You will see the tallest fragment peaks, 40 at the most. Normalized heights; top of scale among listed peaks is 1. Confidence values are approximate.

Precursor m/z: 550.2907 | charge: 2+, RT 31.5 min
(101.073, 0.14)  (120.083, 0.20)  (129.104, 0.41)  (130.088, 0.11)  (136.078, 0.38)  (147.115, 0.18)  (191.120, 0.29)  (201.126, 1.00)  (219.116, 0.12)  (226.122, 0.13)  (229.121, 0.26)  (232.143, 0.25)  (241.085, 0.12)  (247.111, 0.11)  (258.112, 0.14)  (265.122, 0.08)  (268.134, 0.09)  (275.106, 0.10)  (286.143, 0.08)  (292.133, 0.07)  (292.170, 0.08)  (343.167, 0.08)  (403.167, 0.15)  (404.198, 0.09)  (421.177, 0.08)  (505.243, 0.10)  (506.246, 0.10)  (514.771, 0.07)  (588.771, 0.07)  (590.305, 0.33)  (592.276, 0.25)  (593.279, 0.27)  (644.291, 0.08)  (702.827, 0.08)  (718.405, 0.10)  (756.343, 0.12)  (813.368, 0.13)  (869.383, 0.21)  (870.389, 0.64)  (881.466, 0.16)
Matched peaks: 120.083 (imm F), 129.104 (y1-H2O), 130.088 (y1-NH3), 136.078 (imm Y), 147.115 (y1), 191.120 (a2), 219.116 (b2), 514.771 (y8++), 590.305 (y5), 718.405 (y6), 881.466 (y7)
Assignment: AFYKPNMTK (confidence 0.99)
Mods: none; Precursor error: +12.4 ppm; Explained intensity: 32%; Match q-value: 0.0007; Residues whose order the peaks leave open: P5-T8
Probably co-isolated: DLGGYSTGDGR (2+), giving 229.121 (b2), 232.143 (y2), 286.143 (b3), 343.167 (b4), 505.243 (y5), 592.276 (y6), 869.383 (y9)

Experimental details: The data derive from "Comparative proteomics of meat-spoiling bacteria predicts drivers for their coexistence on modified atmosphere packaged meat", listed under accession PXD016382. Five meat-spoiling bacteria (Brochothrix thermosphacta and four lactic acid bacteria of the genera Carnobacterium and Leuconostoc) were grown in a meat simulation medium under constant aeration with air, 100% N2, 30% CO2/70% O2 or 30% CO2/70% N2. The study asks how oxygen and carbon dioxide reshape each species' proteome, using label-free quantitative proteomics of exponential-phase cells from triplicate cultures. Recorded for this sample: material: bacterial cells; medium: meat simulation medium; time: exponential growth phase. Digestion protease: trypsin. Instrument and fragmentation method: Q Exactive HF-X, HCD.